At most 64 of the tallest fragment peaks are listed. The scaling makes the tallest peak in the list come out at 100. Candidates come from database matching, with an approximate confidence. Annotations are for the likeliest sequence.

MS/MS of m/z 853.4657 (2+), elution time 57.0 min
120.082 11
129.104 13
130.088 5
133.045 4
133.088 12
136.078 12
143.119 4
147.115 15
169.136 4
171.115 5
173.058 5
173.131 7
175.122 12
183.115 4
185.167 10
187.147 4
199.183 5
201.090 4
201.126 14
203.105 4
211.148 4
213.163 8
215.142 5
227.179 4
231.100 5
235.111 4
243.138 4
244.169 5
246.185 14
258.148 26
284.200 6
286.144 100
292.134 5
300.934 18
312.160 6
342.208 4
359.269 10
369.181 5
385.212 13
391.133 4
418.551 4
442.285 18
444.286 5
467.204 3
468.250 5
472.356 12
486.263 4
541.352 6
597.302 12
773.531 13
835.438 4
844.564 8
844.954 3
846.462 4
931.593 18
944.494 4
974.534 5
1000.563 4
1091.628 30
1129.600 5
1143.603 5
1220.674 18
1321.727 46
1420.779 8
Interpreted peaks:
- b3, 286.144
- y12, 1321.727
- y10, 1091.628
- a3, 258.148
- y9, 931.593
- y11, 1220.674
- y1, 147.115
- y2, 246.185
- internal VT, 201.126
- b4, 385.212
- y7, 773.531
- y1-H2O, 129.104
- b6-H2O, 597.302
- y4, 472.356
- internal LV-CO, 185.167
- y3, 359.269
- y13, 1420.779
- y8, 844.564
- internal LV, 213.163
- internal VT-CO, 173.131
- b5-H2O, 468.250
- internal GL, 171.115
- internal TL, 215.142
- internal TE, 231.100
- y1-NH3, 130.088
- b2, 173.058
- internal LL-CO, 199.183
- internal VT-H2O, 183.115
- internal TEC[Carbamidomethyl], 391.133
- internal LL, 227.179
- internal TL-CO, 187.147
- internal GL-CO, 143.119
- imm(C(cam)), 133.045
- internal TE-CO, 203.105
- b5, 486.263
- precursor-NH3(2+), 844.954
Peptide: DGLVTEC[Carbamidomethyl]SASTLLIVK (99%)
Modifications: carbamidomethylation on C7
Molecular formula: C73H128N18O26S
Monoisotopic mass: 1704.8968 Da
Precursor mass error: +11.8 ppm
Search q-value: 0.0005
Organism: Brochothrix thermosphacta
Order not fixed by the main ion series: D1-G2, S10-L12

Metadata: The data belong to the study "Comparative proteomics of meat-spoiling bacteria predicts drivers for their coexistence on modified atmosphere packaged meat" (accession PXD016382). Sample conditions: material: bacterial cells; medium: meat simulation medium; time: exponential growth phase. The digest was prepared with trypsin. The instrument was Q Exactive HF-X, and the fragmentation method was HCD.